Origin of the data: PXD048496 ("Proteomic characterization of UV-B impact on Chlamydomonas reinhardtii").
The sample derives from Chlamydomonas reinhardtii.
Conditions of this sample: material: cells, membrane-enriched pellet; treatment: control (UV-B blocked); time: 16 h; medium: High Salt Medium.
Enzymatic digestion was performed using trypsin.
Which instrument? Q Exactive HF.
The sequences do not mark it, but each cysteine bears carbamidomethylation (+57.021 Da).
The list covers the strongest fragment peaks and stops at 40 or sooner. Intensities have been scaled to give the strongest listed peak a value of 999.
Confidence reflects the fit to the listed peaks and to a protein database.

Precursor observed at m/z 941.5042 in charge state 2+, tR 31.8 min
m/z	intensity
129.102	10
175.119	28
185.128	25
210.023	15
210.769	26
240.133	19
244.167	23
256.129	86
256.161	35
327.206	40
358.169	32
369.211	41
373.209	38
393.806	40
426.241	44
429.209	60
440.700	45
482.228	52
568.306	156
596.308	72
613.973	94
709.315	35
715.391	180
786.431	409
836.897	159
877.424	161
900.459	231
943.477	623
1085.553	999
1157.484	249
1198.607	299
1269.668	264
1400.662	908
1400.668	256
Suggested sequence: LAANTAAALGGANPEQTLAK - highly likely, 90%
Molecular formula: C80H136N24O28
Theoretical neutral mass: 1880.9956 Da
Precursor mass error: -0.9 ppm
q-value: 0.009
Residues the ladder does not order: L1-A2, N4-A7, A8-L9, G10-A12, P14-K20
Assignments: 1085.553 = y11+, 786.431 = y7+, 1269.668 = y13+, 900.459 = y8+, 596.308 = b7-NH3+, 256.161 = b3+, 358.169 = internal-AANT, 185.128 = b2+, 129.102 = y1-H2O+